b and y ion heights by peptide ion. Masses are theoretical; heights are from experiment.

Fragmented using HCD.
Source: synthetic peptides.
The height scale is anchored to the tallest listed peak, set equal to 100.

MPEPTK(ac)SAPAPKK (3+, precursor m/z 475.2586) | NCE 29
147.11 5 y1
229.10 2 b2
270.68 33 y5++
275.21 3 y2
306.20 4 y6++
358.14 10 b3
363.68 7 b6++
372.26 52 y3
407.19 12 b7++
434.77 2 y8++
443.30 11 y4
485.29 1 y9++
533.82 42 y10++
540.35 100 y5
556.24 8 b5
598.34 3 y11++
611.39 12 y6
646.86 30 y12++
698.42 21 y7
726.35 10 b6
813.38 12 b7
868.53 3 y8
884.42 4 b8
969.57 2 y9
1066.63 12 y10

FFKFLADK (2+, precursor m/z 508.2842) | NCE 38
147.11 55 y1
262.14 53 y2
295.14 10 b2
333.18 70 y3
361.22 6 y6++
423.24 15 b3
434.75 6 y7++
446.26 60 y4
570.31 17 b4
593.33 100 y5
683.39 4 b5
721.42 72 y6
868.49 21 y7

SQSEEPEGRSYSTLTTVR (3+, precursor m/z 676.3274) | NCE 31
175.12 6 y1
216.10 31 b2
303.13 4 b3
375.24 1 y3
476.28 4 y4
589.37 2 y5
620.84 13 y11++
685.36 2 y12++
690.41 2 y6
733.88 66 y13++
777.45 4 y7
798.40 23 y14++
862.93 21 y15++
906.44 100 y16++
940.51 1 y8
1027.54 2 y9

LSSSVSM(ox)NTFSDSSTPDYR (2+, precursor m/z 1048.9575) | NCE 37
175.12 12 y1
201.12 12 b2
338.18 100 y2
453.21 3 y3
550.26 23 y4
651.31 7 y5
738.34 7 y6
825.37 30 y7
940.40 9 y8
1027.43 21 y9
1174.50 20 y10
1275.55 9 y11
1389.59 10 y12

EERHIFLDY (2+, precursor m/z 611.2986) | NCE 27
182.08 17 y1
276.63 2 b4++
297.11 34 y2
333.17 17 b5++
406.71 55 b6++
410.19 8 y3
415.19 5 b3
463.25 29 b7++
482.26 1 y7++
520.76 100 b8++
546.78 2 y8++
552.25 23 b4
557.26 5 y4
665.34 51 b5
807.40 1 y6
812.40 47 b6
925.49 22 b7
963.50 2 y7
1040.52 16 b8